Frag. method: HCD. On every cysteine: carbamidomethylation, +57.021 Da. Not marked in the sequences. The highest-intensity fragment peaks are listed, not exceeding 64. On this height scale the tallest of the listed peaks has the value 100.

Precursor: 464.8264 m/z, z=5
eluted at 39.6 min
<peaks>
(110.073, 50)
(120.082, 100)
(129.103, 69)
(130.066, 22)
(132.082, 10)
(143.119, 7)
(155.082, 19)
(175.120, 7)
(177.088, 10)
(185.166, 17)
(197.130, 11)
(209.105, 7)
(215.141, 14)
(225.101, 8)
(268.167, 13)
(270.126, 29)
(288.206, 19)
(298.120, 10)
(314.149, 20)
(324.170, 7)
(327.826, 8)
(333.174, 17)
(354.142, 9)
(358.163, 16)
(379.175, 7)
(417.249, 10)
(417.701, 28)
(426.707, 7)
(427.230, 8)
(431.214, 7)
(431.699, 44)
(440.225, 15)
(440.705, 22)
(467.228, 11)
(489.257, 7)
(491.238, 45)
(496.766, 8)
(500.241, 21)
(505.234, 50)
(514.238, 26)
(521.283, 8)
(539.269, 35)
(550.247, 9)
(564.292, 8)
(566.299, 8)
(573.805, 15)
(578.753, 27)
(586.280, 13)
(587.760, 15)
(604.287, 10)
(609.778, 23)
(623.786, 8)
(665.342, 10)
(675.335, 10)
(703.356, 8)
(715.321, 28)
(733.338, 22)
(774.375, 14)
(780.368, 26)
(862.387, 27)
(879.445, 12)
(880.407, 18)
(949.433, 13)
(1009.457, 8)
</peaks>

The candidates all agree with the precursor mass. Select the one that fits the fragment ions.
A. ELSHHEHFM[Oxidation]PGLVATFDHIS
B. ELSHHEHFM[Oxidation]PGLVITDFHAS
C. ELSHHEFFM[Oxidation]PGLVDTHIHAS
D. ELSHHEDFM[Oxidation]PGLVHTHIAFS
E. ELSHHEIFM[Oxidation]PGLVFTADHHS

C

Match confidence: 99%
Identified fragments: H immonium = 110.073 | F immonium = 120.082 | internal PG = 155.082 | y2 = 177.088 | internal HA = 209.105 | a2 = 215.141 | internal SH = 225.101 | internal PGL = 268.167 | y3 = 314.149 | y6-18^2 = 324.170 | y6^2 = 333.174 | internal DTH = 354.142 | b6-18^2 = 358.163 | y4 = 427.230 | y8-18^2 = 431.214 | b7-18^2 = 431.699 | y8^2 = 440.225 | b7^2 = 440.705 | b4 = 467.228 | y9^2 = 496.766 | b8-18^2 = 505.234 | b8^2 = 514.238 | y5 = 564.292 | y11^2 = 573.805 | b9-18^2 = 578.753 | b15^3 = 586.280 | b9^2 = 587.760 | b5 = 604.287 | y6 = 665.342 | b6-18 = 715.321 | b6 = 733.338 | y7 = 780.368 | b7-18 = 862.387 | y8 = 879.445 | b7 = 880.407 | b8-18 = 1009.457